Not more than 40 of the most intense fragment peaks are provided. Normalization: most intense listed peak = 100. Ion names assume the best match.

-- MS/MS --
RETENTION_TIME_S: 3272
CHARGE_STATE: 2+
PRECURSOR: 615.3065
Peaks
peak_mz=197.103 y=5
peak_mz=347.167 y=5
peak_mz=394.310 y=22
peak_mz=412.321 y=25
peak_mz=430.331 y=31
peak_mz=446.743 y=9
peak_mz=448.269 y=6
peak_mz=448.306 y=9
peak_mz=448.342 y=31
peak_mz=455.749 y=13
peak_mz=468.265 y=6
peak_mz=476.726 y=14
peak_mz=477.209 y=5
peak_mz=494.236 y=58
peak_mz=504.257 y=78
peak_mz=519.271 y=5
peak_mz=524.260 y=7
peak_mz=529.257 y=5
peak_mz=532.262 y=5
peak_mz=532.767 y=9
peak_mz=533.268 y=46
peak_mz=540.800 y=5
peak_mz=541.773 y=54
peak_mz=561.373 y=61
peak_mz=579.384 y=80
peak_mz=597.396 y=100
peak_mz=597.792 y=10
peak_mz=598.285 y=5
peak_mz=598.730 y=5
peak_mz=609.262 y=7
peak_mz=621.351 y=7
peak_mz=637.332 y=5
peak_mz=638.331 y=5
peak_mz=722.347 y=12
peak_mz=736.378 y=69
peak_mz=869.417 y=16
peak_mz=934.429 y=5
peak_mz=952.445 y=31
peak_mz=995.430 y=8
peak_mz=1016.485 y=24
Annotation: 197.10 [b2-17], 446.74 [b7^2], 477.21 [y4-17], 494.24 [y4], 504.26 [b8^2], 524.26 [b9-17^2], 532.77 [b9^2], 609.26 [y5], 621.35 [b5], 722.35 [y6], 736.38 [b6], 869.42 [y7], 1016.49 [y8]
Rank 1: GRFFLDRDGF (prob. 75%); GRFFIDRDGF (prob. 25%)
I/L variants: identical fragment masses.
Observed mass: 1228.598 Da

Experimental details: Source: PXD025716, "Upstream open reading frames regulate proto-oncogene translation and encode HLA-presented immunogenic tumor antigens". Source species: Homo sapiens. Recorded for this sample: material: CD34-enriched hematopoietic progenitor cells from mobilized blood; clinical group: benign (no hematological malignancy); extract: HLA class I peptides (W6/32 immunoaffinity); method: nano-LC-MS/MS, Orbitrap Fusion Lumos, CID, positive. Take into account that no protease digestion was applied to these peptides. Spectra were acquired by CID fragmentation.